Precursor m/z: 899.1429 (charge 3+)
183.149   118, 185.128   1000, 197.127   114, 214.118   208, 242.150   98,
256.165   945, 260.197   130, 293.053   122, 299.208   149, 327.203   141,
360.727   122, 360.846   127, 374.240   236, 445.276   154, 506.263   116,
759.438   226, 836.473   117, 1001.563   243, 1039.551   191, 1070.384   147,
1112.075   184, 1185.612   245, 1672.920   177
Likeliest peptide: LAAAFGSYGWSGEGVKIIESNLANLK
Match probability: 90%
Also possible: none in contention
Elemental formula: C123H191N31O37
Matched intensity: 70%
Bond coverage: 10 of 25
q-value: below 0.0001
Source protein: Rubredoxin:oxygen oxidoreductase, putative (CT2285, Q8KA83)
Labelled peaks: 185.128 = b(2); 256.165 = b(3); 1001.563 = y(9); 374.240 = y(3); 759.438 = y(7); 214.118 = internal-AAA; 1039.551 = y(19)++; 445.276 = y(4); 299.208 = a(4); 327.203 = b(4); 260.197 = y(2); 836.473 = y(16)++

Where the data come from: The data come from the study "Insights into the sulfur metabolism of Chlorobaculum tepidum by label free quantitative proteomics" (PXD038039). Sample origin: Chlorobaculum tepidum TLS. Recorded for this sample: material: whole cell lysate; time: 40 hours post incubation. Digest: trypsin. Acquired with HCD fragmentation.